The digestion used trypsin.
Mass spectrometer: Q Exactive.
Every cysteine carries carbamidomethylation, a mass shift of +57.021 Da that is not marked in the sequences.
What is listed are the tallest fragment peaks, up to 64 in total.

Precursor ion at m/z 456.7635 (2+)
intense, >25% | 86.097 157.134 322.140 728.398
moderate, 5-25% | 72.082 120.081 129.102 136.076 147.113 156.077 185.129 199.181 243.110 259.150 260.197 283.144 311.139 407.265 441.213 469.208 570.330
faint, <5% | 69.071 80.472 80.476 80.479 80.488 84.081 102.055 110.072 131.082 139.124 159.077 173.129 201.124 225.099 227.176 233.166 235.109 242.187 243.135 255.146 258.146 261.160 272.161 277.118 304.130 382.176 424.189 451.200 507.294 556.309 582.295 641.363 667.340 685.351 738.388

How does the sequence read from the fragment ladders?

Neutral precursor mass: 911.512 Da, from m/z 456.7635 at charge 2+.

With water plus a proton (19.018) as the starting point, the y ladder from the C-terminus reads:
y1 147.113: +128.095 = K
y2 260.197: +113.084 = L/I
y3 407.265: +147.068 = F
y4 570.330: +163.065 = Y
y5 641.363: +71.033 = A
y6 728.398: +87.035 = S
The whole peptide (MH+) lies 184.12 above the last y ion, matching possibly A + L/I

b series | from N-terminus | start H+ (1.007):
b2 185.129: +184.122 = possibly A + L/I
b3 272.161: +87.032 = S

What the steps support is [184.122 Da]SAYFLK; they leave the rest open. Mass does not tell L from I, so L stands for either.

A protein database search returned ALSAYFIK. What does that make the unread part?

AL accounts for the 184.122 gap (calc. 184.121).
Its calculated mass is 911.512 Da, and the precursor gives 911.512.

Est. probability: 0.99
Identified fragments:
  84.081 imm K-NH3
  86.097 imm L/I
  120.081 imm F
  129.102 y1-H2O
  131.082 internal SA-CO
  136.076 imm Y
  147.113 y1
  157.134 a2
  159.077 internal SA
  173.129 internal LS-CO
  185.129 b2
  201.124 internal LS
  233.166 internal FI-CO
  235.109 internal AY
  242.187 y2-H2O
  260.197 y2
  261.160 internal FI
  272.161 b3
  283.144 internal YF-CO
  304.130 internal SAY-H2O
  311.139 internal YF
  322.140 internal SAY
  382.176 internal AYF
  407.265 y3
  469.208 internal SAYF
  570.330 y4
  641.363 y5
  728.398 y6